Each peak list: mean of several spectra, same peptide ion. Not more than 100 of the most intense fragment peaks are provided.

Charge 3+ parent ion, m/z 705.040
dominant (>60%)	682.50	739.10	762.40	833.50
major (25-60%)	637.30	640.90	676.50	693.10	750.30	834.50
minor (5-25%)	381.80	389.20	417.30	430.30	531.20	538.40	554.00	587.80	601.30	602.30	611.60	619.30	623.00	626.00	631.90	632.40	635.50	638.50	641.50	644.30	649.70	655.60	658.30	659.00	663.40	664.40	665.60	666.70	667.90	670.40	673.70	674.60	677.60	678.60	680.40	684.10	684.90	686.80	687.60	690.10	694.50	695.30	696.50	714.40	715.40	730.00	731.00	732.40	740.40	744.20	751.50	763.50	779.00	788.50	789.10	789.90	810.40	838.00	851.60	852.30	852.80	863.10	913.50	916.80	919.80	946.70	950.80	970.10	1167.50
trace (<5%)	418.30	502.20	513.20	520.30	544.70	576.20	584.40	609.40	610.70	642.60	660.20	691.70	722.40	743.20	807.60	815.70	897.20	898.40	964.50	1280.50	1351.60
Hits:
* SSTYVVITDSNIAPLYLEK (confidence 0.99)
Mods: none
Monoisotopic mass: 2112.0991 Da
Intensity explained: 53%
Source protein: Pentafunctional AROM polypeptide (aro1, Q9P7R0)
Residues: 38-56
Species: Schizosaccharomyces pombe
Residues the ladder does not order: T3-Y4, D9-S10, P14-Y16, L17-K19
Marked peaks:
- 389.20: y3
- 531.20: y9++
- 538.40: b5
- 619.30: b6-H2O
- 623.00: y11-H2O++
- 631.90: y11++ or b12-H2O++
- 637.30: b6
- 640.90: b12++
- 676.50: b13++
- 682.50: y12++
- 732.40: b7-H2O
- 739.10: y13++
- 750.30: b7
- 762.40: y6
- 763.50: y6 13C
- 788.50: y14++
- 833.50: y7
- 834.50: y7 13C
- 838.00: y15++
- 851.60: b8
- 946.70: y8
- 970.10: y17++
- 1167.50: b11
- 1280.50: b12
- 1351.60: b13

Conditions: The specimen is from Schizosaccharomyces pombe. Fragmented using CID. The fragment scans are low resolution (about ±0.5 m/z).